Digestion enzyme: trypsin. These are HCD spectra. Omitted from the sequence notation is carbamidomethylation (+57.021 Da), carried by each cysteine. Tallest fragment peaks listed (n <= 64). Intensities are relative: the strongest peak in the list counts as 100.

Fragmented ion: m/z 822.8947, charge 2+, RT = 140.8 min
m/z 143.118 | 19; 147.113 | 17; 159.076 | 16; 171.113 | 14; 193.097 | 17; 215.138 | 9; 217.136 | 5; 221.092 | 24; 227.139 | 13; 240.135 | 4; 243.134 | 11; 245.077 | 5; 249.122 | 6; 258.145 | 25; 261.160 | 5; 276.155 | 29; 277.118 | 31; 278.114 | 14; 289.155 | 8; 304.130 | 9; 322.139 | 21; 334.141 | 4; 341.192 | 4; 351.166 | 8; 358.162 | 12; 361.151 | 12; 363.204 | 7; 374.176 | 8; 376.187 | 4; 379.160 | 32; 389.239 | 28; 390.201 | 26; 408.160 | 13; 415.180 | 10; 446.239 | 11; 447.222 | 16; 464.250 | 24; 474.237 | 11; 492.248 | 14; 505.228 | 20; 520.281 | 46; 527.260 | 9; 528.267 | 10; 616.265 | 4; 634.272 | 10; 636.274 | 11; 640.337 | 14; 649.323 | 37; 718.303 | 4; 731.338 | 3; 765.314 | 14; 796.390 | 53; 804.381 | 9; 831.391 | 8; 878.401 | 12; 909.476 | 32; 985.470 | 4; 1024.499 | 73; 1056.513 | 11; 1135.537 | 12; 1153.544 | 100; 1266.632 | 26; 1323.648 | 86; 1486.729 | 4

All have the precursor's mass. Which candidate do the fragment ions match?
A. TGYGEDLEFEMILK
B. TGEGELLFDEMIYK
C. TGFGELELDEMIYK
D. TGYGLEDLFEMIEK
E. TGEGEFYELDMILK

TGYGLEDLFEMIEK, option D. b and y ions matched to peaks: 8 for A, 3 for B, 3 for C, 15 for D and 3 for E.

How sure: 99%
Identified fragments: 1153.544 [y9], 1323.648 [y11], 1024.499 [y8], 796.390 [y6], 520.281 [y4], 649.323 [y5], 909.476 [y7], 379.160 [b4], 277.118 [internal FE], 276.155 [y2], 389.239 [y3], 390.201 [internal LFE], 1266.632 [y10], 258.145 [y2-H2O], 221.092 [internal GY], 464.250 [a5], 322.139 [b3], 505.228 [internal EDLF], 143.118 [internal GL-CO], 193.097 [internal GY-CO], 147.113 [y1], 159.076 [b2], 171.113 [internal GL], 278.114 [internal GYG], 492.248 [b5], 408.160 [internal FEM], 1135.537 [y9-H2O], 361.151 [b4-H2O], 358.162 [internal LED], 243.134 [internal LE], 446.239 [y7-H2O^2+], 474.237 [b5-H2O], 415.180 [internal GLED], 304.130 [b3-H2O], 215.138 [internal LE-CO], 374.176 [internal EMI], 831.391 [b8-H2O], 351.166 [a4], 249.122 [internal FE-CO], 245.077 [internal ED], 261.160 [internal LF], 718.303 [b7-H2O], 376.187 [internal DLF]